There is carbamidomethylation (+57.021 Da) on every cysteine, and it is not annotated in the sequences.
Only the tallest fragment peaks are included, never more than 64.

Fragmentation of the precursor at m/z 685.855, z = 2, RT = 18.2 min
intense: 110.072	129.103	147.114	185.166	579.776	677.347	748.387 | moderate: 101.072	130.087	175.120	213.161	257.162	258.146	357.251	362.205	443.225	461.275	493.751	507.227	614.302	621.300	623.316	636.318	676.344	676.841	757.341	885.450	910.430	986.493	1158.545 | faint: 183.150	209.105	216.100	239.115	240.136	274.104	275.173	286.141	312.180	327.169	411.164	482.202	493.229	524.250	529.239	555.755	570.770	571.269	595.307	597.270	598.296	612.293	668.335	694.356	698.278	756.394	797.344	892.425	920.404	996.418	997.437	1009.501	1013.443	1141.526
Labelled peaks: 185.17 = a2, 677.35 = y6, 110.07 = immonium H, 579.78 = y11++, 147.11 = y1, 129.10 = y1-H2O, 748.39 = y7, 1158.55 = y11, 676.84 = precursor-H2O++, 362.21 = y3, 213.16 = b2, 636.32 = y12++, 130.09 = y1-NH3, 493.75 = y9++, 258.15 = y2-NH3, 676.34 = b7-H2O, 461.28 = y4, 443.23 = y8++, 885.45 = y8, 910.43 = b9, 986.49 = y9, 257.16 = y2-H2O, 101.07 = immonium Q, 623.32 = b6, 571.27 = y11-H2O++ iso1, 694.36 = b7, 570.77 = y11-H2O++, 216.10 = SQ internal, 239.12 = TH internal, 1009.50 = b10, 275.17 = y2, 274.10 = GDT internal, 411.16 = GDTH internal, 1141.53 = y11-NH3, 892.43 = b9-H2O, 286.14 = IGD internal, 209.11 = HA internal
Best match: VIGDTHASEVSQK, probability 0.99
Chemical formula: C57H95N17O22
Bond coverage: 10 of 12
Protein match: Transport and Golgi organization protein 1 homolog (MIA3, Q5JRA6)
Location: 1089-1101
Residues whose order the peaks leave open: G3-D4, S8-E9

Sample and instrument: Sample organism: Homo sapiens. Digestion protease: trypsin. These are HCD spectra.